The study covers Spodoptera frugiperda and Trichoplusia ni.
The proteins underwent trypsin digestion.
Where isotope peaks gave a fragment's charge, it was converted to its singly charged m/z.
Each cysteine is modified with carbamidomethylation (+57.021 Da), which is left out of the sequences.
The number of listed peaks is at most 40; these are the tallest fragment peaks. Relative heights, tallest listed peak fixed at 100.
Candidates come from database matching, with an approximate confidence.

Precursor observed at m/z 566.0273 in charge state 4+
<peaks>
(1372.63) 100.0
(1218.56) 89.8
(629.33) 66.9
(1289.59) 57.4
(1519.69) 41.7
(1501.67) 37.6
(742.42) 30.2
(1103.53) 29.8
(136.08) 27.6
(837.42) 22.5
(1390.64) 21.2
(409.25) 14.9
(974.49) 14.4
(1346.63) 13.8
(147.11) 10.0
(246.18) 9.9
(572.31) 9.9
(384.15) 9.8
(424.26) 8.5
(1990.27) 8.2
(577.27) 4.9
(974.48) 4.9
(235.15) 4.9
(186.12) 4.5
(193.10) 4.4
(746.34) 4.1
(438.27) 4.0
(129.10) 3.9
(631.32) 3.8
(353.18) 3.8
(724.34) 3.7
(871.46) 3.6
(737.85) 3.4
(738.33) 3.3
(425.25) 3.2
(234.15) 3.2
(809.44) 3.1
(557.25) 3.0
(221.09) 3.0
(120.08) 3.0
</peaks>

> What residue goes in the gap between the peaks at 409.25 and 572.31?
The gap equals 163.06 and corresponds to tyrosine (Y), which has a residue mass of 163.06.

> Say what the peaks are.
ion	m/z
y1 +K	147.11
y2 +V	246.18
y3 +Y	409.25
y4 +Y	572.31
y5 +G	629.33
y6 +L	742.42
y7 +E	871.46
b5	577.27
b6 +F	724.34
b7 +L	837.42
b8 +H	974.49
b9 +E	1103.53
b10 +D	1218.56
b11 +A	1289.59
b12 +T	1390.64
b13 +E	1519.69
y1-H2O	129.10
b12-H2O	1372.63
b13-H2O	1501.67
a7	809.44
int(GY-CO)	193.10
int(GY)	221.09
int(GYY)	384.15
imm F	120.08
imm Y	136.08

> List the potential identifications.
REAGYFLHEDATELGYYVK [99%]

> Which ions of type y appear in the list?
y1, y2, y3, y4, y5, y6 and y7.

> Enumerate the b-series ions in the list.
b5, b6, b7, b8, b9, b10, b11, b12 and b13.